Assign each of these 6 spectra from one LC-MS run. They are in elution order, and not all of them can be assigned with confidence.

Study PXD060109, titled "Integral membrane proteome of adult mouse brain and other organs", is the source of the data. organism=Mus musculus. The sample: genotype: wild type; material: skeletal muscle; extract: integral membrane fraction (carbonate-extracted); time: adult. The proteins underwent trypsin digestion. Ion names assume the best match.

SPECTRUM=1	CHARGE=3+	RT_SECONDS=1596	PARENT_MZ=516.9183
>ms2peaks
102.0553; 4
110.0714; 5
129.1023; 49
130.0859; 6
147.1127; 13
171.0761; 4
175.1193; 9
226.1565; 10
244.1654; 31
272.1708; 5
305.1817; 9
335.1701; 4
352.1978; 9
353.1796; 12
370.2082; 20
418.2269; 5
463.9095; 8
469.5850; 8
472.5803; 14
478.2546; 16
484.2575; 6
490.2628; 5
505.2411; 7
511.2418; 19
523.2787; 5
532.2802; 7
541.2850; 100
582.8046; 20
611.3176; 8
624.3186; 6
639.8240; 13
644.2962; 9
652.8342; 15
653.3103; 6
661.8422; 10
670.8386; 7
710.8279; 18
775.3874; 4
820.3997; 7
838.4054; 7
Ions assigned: 147.1127 y1 +K, 244.1654 y2 +P, 418.2269 y4 +SS, 541.2850 y10^2, 710.8279 y13^2 +GTT(+79.97), 129.1023 y1-H2O, 130.0859 y1-NH3, 226.1565 y2-H2O, 532.2802 y10-H2O^2, 582.8046 y11-H3PO4^2, 661.8422 y13-H3PO4^2, 370.2082 b4-H3PO4, 644.2962 b12-H2O^2, 652.8342 b13-H3PO4^2, 484.2575 p-H3PO4^3, 511.2418 p-NH3^3, 102.0553 immonium E
Sequence: KGTT(+79.97)PPRSPESSPK
Match probability: 0.65
Other contenders: KGTTPPRS(+79.97)PESSPK (0.20)
Too few site-determining ions to place the modification firmly.
Observed mass: 1547.733 Da

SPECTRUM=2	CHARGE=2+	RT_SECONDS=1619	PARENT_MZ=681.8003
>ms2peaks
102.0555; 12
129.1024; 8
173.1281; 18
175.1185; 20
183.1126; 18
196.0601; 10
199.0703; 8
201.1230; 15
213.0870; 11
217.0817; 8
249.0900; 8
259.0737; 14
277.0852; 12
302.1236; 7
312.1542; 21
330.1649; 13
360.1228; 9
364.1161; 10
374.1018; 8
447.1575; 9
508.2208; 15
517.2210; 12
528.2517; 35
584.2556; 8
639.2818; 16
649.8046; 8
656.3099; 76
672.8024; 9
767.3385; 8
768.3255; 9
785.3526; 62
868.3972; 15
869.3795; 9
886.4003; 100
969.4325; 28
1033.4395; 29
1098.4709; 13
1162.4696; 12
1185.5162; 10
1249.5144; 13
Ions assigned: 175.1185 y1 +R, 528.2517 y4 +D(-18.01)QQ, 656.3099 y5 +Q, 785.3526 y6 +E, 886.4003 y7 +T, 1033.4395 y8 +M(+15.99), 517.2210 y8^2, 1162.4696 y9 +E, 1249.5144 y10 +S, 201.1230 b2 +LS, 330.1649 b3 +E, 639.2818 y5-NH3, 767.3385 y6-H2O, 768.3255 y6-NH3, 868.3972 y7-H2O, 869.3795 y7-NH3, 969.4325 y8-CH4SO, 508.2208 y8-H2O^2, 1185.5162 y10-CH4SO, 183.1126 b2-H2O, 312.1542 b3-H2O, 173.1281 a2, 649.8046 p-CH4SO^2, 199.0703 int(SE-H2O), 217.0817 int(SE), 249.0900 int(M(+15.99)T), 259.0737 int(EM(+15.99)-H2O), 277.0852 int(EM(+15.99)), 364.1161 int(SEM(+15.99)), 102.0555 immonium E
Sequence: LSEM(+15.99)TEQD(-18.01)QQR
Match probability: 0.85
Precursor error: -1.5 ppm; Bonds covered: 8 of 10; Observed mass: 1361.586 Da

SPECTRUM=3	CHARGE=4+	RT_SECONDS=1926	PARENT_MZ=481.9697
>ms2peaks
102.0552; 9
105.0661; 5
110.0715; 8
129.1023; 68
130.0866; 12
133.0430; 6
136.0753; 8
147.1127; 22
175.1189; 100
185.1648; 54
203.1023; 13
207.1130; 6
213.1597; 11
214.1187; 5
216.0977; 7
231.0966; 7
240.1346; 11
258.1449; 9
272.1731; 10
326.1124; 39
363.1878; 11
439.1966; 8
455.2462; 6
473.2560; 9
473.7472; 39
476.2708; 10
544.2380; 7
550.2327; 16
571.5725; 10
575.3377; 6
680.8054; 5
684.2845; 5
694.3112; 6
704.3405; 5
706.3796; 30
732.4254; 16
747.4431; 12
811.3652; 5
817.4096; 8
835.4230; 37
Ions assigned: 175.1189 y1 +R, 326.1124 y2 +C(+47.98), 439.1966 y3 +L, 811.3652 y6 +KDE, 571.5725 y13^3, 213.1597 b2 +LV, 550.2327 y4-H2O, 185.1648 a2, 102.0552 immonium E, 110.0715 immonium H, 133.0430 immonium C(cam)
Sequence: LVC(+57.02)KEHEAM(+15.99)KDELC(+47.98)R
Match probability: 0.40
Observed mass: 1923.850 Da

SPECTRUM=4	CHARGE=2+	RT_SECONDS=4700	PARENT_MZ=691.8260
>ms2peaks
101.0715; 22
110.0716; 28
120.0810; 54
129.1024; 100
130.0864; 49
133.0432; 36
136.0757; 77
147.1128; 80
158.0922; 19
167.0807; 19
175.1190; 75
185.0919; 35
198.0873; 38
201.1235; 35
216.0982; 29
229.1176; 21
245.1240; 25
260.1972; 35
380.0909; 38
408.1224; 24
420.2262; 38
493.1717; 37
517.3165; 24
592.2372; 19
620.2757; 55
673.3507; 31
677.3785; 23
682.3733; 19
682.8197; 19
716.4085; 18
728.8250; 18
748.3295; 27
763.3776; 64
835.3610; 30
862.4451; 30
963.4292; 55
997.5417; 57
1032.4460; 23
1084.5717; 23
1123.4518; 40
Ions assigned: 147.1128 y1 +K, 260.1972 y2 +L, 420.2262 y3 +C(+57.02), 763.3776 y7, 862.4451 y8 +V, 408.1224 b3 +M(+15.99)YD(-18.01), 620.2757 b5 +LV, 748.3295 b7 +AG, 835.3610 b8 +S, 963.4292 b9 +Q, 1123.4518 b10 +C(+57.02), 129.1024 y1-H2O, 130.0864 y1-NH3, 682.8197 p-H2O^2, 198.0873 int(SQ-H2O), 216.0982 int(SQ), 101.0715 immonium Q, 133.0432 immonium C(cam), 136.0757 immonium Y
Sequence: M(+15.99)YD(-18.01)LVAGSQC(+57.02)LK
Match probability: 0.90
Precursor error: +0.3 ppm; Bonds covered: 8 of 11; Observed mass: 1381.637 Da

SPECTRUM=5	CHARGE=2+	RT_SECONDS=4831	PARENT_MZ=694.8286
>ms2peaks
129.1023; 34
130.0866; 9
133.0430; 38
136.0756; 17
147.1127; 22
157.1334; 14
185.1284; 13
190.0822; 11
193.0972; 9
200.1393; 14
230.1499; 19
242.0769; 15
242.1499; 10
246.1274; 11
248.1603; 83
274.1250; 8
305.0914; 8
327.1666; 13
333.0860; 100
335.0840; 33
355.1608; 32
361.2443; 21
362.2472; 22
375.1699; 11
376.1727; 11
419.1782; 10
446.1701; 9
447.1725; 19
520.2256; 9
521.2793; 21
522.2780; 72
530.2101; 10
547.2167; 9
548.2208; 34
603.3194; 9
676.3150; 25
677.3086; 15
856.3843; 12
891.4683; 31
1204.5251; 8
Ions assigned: 147.1127 y1 +K, 856.3843 y7, 1204.5251 y10 +GYQ, 185.1284 b2 +LA, 242.1499 b3 +G, 129.1023 y1-H2O, 130.0866 y1-NH3, 157.1334 a2, 136.0756 immonium Y
Sequence: LAGYQMNFETSK
Match probability: 0.75
Observed mass: 1387.643 Da

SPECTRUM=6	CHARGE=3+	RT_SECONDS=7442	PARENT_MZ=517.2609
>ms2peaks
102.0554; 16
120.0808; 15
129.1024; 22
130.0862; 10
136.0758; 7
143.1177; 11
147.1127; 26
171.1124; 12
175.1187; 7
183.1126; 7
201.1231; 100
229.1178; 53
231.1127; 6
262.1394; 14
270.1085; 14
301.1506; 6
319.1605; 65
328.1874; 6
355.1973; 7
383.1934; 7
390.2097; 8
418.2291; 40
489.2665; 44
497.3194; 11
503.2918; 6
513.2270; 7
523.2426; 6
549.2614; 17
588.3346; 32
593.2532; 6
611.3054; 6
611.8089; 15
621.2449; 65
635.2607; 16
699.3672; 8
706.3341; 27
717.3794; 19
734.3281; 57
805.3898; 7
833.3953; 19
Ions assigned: 147.1127 y1 +K, 262.1394 y2 +D, 319.1605 y3 +G, 418.2291 y4 +V, 489.2665 y5 +A, 588.3346 y6 +V, 717.3794 y7 +E, 229.1178 b2 +DI, 328.1874 b3 +V, 621.2449 b6 +PGD(+23.96), 734.3281 b7 +I, 833.3953 b8 +V, 129.1024 y1-H2O, 130.0862 y1-NH3, 301.1506 y3-H2O, 699.3672 y7-H2O, 201.1231 a2, 593.2532 a6, 706.3341 a7, 143.1177 int(VA-CO), 171.1124 int(VA), 635.2607 int(PGD(+23.96)IVE), 102.0554 immonium E
Sequence: DIVPGDIVEVAVGDK and an aluminium ion in place of three protons (+23.958 Da), position not fixed by the fragments
Match probability: 0.90
Observed mass: 1548.761 Da